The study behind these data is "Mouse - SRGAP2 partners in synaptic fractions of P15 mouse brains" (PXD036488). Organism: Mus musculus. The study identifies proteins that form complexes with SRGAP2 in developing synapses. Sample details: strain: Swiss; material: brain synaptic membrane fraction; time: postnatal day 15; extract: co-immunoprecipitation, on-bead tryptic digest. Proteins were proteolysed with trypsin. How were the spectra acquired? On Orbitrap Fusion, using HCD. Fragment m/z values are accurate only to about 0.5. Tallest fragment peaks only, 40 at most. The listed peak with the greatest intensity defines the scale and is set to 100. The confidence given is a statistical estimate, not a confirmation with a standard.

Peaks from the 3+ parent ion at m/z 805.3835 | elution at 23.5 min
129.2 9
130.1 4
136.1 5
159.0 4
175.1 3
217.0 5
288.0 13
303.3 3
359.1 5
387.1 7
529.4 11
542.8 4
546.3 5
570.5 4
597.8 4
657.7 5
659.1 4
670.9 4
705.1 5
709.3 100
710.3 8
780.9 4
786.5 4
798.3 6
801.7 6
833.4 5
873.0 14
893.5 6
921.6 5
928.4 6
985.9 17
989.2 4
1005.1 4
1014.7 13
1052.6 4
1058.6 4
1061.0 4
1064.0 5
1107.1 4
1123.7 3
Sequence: SEAVGPEPGSSGEETSDAVVPEKR [strong, 90%]
Calculated mass: 2413.1245 Da
Backbone bonds with an ion: 10 of 23
Residues whose order the peaks leave open: S1-E2, P6-E7, P8-S11, G12-D17, A18-V20, P21-E22
Peaks accounted for: y1 +R 175.1; y2 +K 303.3; y4 +PE 529.4; y7 +AVV 798.3; y13²⁺ 709.3; y17²⁺ 873.0; y19²⁺ +PE 985.9; y20²⁺ +G 1014.7; y21²⁺ +V 1064.0; b2 +SE 217.0; b3 +A 288.0; b4 +V 387.1; y18-H2O²⁺ 928.4; a4 359.1